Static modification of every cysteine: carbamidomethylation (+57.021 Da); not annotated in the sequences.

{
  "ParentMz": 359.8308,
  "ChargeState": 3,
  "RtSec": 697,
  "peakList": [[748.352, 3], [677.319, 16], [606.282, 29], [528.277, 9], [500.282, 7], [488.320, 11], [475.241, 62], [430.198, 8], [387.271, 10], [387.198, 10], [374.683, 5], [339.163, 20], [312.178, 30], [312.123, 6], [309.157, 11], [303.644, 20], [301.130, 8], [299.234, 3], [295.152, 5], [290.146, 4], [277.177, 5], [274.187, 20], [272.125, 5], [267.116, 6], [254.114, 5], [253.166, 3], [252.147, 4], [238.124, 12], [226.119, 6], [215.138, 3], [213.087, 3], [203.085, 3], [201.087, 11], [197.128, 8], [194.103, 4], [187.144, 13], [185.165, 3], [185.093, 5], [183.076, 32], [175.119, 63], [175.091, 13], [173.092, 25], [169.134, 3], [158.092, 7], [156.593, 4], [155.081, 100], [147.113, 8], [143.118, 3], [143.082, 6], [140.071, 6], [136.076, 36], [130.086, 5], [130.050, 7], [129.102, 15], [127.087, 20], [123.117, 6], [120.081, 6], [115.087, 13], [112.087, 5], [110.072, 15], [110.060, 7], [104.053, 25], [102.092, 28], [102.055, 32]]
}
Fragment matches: [(102.055, "a1"), (104.053, "M immonium"), (110.072, "H immonium"), (112.087, "R-17 immonium"), (115.087, "int AA-28"), (136.076, "Y immonium"), (143.082, "int AA"), (156.593, "y2^2"), (158.092, "y1-17"), (173.092, "a2"), (175.091, "int AM-28"), (175.119, "y1"), (183.076, "b2-18"), (201.087, "b2"), (203.085, "int AM"), (238.124, "y3^2"), (254.114, "int AEA-18"), (272.125, "int AEA"), (295.152, "y2-17"), (301.130, "int YH"), (303.644, "y4^2"), (312.123, "b3-18"), (312.178, "y2"), (339.163, "y5^2"), (374.683, "y6^2"), (430.198, "y7-18^2"), (475.241, "y3"), (606.282, "y4"), (677.319, "y5"), (748.352, "y6")]
Assignment: EAEAAMYHR
How sure: secure
Modifications: none | Formula: C45H68N14O15S | Calculated monoisotopic mass: 1076.4709 Da | Cleavages seen: 7 of 8 | Protein's organism: Salmo salar | Neutral mass: 1076.471 Da

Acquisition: The sample comes from Salmo salar. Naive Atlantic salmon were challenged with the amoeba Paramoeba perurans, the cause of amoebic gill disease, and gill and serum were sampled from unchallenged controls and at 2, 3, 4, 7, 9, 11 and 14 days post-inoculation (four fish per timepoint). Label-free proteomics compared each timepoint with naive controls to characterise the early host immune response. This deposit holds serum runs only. Proteolysis: trypsin. Measured on Q Exactive (HCD).